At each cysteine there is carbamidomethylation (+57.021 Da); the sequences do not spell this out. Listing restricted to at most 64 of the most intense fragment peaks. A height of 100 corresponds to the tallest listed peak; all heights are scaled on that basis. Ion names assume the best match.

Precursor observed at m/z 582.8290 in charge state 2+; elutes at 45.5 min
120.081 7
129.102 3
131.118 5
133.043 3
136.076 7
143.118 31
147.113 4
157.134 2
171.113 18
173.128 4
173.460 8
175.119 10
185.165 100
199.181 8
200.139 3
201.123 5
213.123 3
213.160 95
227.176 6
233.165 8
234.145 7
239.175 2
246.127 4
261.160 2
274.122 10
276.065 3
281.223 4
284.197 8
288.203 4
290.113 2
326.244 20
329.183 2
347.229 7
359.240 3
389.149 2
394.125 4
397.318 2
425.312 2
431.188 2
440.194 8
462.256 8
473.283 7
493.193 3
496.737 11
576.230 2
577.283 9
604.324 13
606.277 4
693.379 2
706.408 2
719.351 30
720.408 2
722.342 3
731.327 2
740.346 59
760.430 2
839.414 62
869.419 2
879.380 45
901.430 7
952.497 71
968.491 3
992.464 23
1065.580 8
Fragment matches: [(147.11, "y1"), (234.15, "y2"), (347.23, "y3"), (462.26, "y4"), (577.28, "y5"), (740.35, "y6"), (839.41, "y7"), (952.50, "y8"), (1065.58, "y9"), (213.16, "b2"), (326.24, "b3"), (425.31, "b4"), (129.10, "y1-H2O"), (722.34, "y6-H2O"), (185.17, "a2"), (397.32, "a4"), (173.13, "internal-LS-CO"), (199.18, "internal-LI-CO"), (201.12, "internal-LS"), (227.18, "internal-LI"), (394.13, "internal-YDD"), (493.19, "internal-VYDD"), (136.08, "Y immonium")]
Proposed peptide: VLIVYDDLSK
Confidence: firm
Modifications: none
Molecular formula: C54H89N11O17
Intensity explained: 62%
Backbone bonds with an ion: 9 of 9
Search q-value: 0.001
Observed mass: 1163.643 Da
Peptide ends: one end was not made by the enzyme

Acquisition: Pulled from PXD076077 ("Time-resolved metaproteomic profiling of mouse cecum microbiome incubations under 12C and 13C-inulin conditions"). The protease here was trypsin. Acquisition details: instrument Orbitrap Fusion, fragmentation HCD.